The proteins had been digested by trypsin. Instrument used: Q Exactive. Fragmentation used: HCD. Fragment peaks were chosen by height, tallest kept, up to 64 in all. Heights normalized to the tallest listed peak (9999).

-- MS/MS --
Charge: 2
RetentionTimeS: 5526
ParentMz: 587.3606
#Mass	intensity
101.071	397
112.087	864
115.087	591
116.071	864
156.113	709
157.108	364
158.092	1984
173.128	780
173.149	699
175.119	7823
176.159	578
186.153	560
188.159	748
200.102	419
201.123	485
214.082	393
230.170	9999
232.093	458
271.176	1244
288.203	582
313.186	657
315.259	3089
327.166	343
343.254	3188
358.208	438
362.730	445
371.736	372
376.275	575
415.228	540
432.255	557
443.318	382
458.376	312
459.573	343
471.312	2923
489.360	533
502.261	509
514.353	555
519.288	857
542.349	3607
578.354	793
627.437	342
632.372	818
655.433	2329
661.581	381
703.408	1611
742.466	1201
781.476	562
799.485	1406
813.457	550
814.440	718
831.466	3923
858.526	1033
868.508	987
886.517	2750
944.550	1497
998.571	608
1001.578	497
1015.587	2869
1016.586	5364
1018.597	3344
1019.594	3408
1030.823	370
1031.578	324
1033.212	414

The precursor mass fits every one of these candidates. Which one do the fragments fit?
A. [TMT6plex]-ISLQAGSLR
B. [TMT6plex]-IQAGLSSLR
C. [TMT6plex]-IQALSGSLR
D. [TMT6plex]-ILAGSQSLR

Option C. Matched b and y ions stand at 8 for A, 10 for B, 14 for C and 6 for D.

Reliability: firm
Peak identities: 101.071 imm(Q), 112.087 imm(R-NH3), 157.108 y1-H2O, 158.092 y1-NH3, 173.128 int LS-CO, 175.119 y1, 200.102 int QA, 201.123 int LS, 214.082 int SGS-H2O, 230.170 whole tag, 232.093 int SGS, 271.176 y2-NH3, 288.203 y2, 313.186 int QAL, 315.259 a1, 343.254 b1, 358.208 y3-NH3, 415.228 y4-NH3, 432.255 y4, 443.318 a2, 471.312 b2, 502.261 y5-NH3, 514.353 a3, 519.288 y5, 542.349 b3, 578.354 p-H2O++, 627.437 a4, 632.372 y6, 655.433 b4, 703.408 y7, 742.466 b5, 781.476 b6-H2O, 799.485 b6, 813.457 y8-H2O, 814.440 y8-NH3, 831.466 y8, 858.526 a7, 868.508 b7-H2O, 886.517 b7